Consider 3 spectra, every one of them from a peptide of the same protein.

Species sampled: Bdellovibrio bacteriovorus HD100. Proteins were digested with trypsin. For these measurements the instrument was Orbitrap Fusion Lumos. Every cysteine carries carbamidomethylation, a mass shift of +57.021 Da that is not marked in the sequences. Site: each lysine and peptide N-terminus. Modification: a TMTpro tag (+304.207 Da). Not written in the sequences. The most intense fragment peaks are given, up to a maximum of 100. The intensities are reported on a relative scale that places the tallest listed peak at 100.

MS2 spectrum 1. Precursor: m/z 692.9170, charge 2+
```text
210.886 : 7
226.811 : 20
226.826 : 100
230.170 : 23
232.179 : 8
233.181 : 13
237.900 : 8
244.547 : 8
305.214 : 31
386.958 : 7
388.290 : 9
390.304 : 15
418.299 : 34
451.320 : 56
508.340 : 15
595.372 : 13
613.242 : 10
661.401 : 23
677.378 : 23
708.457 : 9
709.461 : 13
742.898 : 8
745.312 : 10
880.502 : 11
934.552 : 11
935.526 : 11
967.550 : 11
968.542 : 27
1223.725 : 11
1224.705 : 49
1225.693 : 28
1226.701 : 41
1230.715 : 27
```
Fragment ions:
mz,ion
451.320,y1 +K
508.340,y2 +G
595.372,y3 +S
708.457,y4 +I
880.502,y6 +GD
418.299,b1 +I
677.378,b4 +SGD
390.304,a1
305.214,cleaved tag
Top candidate: ISGDISGK
Reliability: firm
Other possibilities: none

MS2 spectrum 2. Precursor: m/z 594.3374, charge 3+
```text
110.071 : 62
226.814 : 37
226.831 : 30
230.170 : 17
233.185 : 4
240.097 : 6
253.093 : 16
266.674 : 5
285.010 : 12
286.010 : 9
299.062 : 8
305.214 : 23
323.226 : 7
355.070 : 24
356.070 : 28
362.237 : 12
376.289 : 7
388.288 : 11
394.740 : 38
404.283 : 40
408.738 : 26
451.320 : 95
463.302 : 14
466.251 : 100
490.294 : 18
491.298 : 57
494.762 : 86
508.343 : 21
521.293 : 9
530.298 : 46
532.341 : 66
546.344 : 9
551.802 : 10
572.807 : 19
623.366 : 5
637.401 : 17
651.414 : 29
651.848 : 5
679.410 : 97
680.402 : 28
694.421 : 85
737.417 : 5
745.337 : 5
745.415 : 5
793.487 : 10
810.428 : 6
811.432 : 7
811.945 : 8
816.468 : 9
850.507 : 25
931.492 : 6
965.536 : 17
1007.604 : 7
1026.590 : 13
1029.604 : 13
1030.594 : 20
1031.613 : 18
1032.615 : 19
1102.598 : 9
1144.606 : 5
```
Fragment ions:
mz,ion
451.320,y1 +K
637.401,y2 +W
694.421,y3 +G
793.487,y4 +V
850.507,y5 +G
965.536,y6 +D
1102.598,y7 +H
551.802,y7^2
404.283,b1 +V
532.341,b2 +Q
679.410,b3 +F
816.468,b4 +H
408.738,b4^2
931.492,b5 +D
466.251,b5^2
494.762,b6^2 +G
1144.606,b8 +VG
572.807,b8^2
376.289,a1
651.414,a3
253.093,int. HD
110.071,Imm-H
305.214,cleaved tag
Top candidate: VQFHDGVGWK
Reliability: firm
Other possibilities: none

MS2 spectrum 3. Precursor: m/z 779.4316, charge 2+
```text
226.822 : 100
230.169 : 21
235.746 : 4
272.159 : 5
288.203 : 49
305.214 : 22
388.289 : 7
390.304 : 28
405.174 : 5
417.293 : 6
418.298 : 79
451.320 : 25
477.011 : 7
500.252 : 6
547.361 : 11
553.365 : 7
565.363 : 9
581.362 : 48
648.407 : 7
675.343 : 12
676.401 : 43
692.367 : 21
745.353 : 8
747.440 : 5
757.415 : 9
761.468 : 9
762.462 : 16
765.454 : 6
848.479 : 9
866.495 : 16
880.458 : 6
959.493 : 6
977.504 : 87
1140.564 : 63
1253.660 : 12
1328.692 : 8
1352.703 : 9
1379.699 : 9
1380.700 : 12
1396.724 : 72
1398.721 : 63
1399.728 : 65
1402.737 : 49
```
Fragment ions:
mz,ion
288.203,y2 +LR
692.367,y6
880.458,y8 +ST
977.504,y9 +P
1140.564,y10 +Y
418.298,b1 +L
581.362,b2 +Y
765.454,b4 +PS
866.495,b5 +T
675.343,y6-NH3
959.493,y9-H2O
747.440,b4-H2O
848.479,b5-H2O
390.304,a1
553.365,a2
405.174,int. PGYS
305.214,cleaved tag
Top candidate: LYPSTPGYSLR
Reliability: firm
Other possibilities: none

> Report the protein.
Cell wall surface anchor family protein (Bd0704, Q6MPY4).

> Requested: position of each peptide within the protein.
LYPSTPGYSLR (144-154), VQFHDGVGWK (183-192), ISGDISGK (392-399).

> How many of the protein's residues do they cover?
29 of 1365 residues covered (2%).